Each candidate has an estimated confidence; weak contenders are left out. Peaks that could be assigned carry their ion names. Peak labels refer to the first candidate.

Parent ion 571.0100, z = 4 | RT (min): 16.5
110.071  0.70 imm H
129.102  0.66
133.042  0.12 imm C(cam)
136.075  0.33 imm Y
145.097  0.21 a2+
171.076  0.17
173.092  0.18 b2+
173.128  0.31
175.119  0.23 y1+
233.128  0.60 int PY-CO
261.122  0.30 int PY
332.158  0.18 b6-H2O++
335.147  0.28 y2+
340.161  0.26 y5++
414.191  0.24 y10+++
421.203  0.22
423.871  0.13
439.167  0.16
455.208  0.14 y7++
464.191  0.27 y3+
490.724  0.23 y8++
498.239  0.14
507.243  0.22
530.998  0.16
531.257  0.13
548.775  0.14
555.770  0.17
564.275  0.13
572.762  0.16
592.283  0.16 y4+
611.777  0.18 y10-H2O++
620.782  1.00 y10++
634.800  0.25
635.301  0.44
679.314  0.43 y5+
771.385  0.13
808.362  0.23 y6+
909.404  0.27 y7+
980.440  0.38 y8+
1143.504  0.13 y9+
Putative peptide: ATHQKDC[+57.0215]SLPYATESKEC[+57.0215]R
Chance of being right: 90%
Monoisotopic mass: 2280.0263 Da; Mass error: -6.8 ppm; Explained intensity: 65%; Cleavages seen: 11 of 18; Source protein: Fibulin-1 (FBLN1, P23142); Position in protein: 44-62

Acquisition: Source species: Homo sapiens. Recorded for this sample: material: urine; clinical group: healthy; extract: protein fraction (ultrafiltration retentate, digested); fraction: fraction 7-9; method: LC-MS/MS, Q Exactive. For these spectra the fragmentation method was HCD.